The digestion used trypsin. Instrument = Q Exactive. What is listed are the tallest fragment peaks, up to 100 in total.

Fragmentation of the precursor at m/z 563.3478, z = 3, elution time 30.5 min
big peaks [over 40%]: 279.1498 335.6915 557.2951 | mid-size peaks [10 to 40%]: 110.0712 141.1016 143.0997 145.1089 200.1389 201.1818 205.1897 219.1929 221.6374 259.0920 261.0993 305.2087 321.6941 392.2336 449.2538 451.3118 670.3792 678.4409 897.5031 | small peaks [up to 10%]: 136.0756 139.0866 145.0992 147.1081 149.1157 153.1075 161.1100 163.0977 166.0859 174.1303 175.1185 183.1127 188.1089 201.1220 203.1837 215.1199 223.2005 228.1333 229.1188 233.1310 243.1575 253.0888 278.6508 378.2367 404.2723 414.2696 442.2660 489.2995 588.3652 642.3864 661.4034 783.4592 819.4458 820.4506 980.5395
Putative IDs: {"[+304.2054]-HDIININLK[+304.2054]": 0.98}
Error: -1.6 ppm
Explained intensity: 60%
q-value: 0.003
Observed mass: 1687.022 Da
Identified fragments:
y1: 451.31
y3: 678.44
b1: 442.27
b1 2+: 221.64
b2: 557.30
b2 2+: 279.15
b3: 670.38
b3 2+: 335.69
b4: 783.46
b4 2+: 392.23
b5: 897.50
b5 2+: 449.25
y3-NH3: 661.40
a1: 414.27
a3: 642.39
int IN-CO: 200.14
int IN: 228.13
immonium H: 110.07
whole tag: 305.21